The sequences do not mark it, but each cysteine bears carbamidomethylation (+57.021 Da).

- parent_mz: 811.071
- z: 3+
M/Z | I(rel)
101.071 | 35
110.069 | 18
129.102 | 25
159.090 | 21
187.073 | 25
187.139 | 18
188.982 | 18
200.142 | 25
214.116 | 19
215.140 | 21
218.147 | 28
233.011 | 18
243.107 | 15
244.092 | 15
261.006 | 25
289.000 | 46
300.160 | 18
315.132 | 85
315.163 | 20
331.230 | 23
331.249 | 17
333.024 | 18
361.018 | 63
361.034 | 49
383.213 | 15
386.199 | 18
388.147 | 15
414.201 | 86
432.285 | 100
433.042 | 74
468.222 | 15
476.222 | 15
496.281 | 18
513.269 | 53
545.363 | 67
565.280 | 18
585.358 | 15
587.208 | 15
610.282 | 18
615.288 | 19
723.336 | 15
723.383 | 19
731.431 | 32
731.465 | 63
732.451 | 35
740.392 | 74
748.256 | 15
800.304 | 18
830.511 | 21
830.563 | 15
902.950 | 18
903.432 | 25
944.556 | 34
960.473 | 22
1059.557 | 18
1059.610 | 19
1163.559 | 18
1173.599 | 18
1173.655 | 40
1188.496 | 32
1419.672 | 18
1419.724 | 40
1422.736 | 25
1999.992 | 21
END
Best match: GEQVVNIGSQDMNDNVWLTLAK (99%)
PTMs: none
Formula: C104H167N29O36S
Protein's organism: Escherichia coli
Residues whose order the peaks leave open: G1-E2, G8-Q10, D11-D14, A21-K22
Explained peaks:
immonium Q: 101.07
y1-H2O: 129.10
immonium W: 159.09
b2: 187.07
y2: 218.15
b3: 315.13
y3: 331.23
int GSQD: 388.15
b4: 414.20
y4: 432.29
b5: 513.27
y5: 545.36
b6-NH3: 610.28
y6: 731.43
b7: 740.39
y7: 830.51
y16++: 902.95
y8: 944.56
y12: 1419.67
y18-H2O: 1999.99

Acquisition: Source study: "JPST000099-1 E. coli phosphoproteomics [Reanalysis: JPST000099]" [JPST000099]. The sample was taken from Escherichia coli. The proteins underwent trypsin digestion. Recorded on TripleTOF 5600.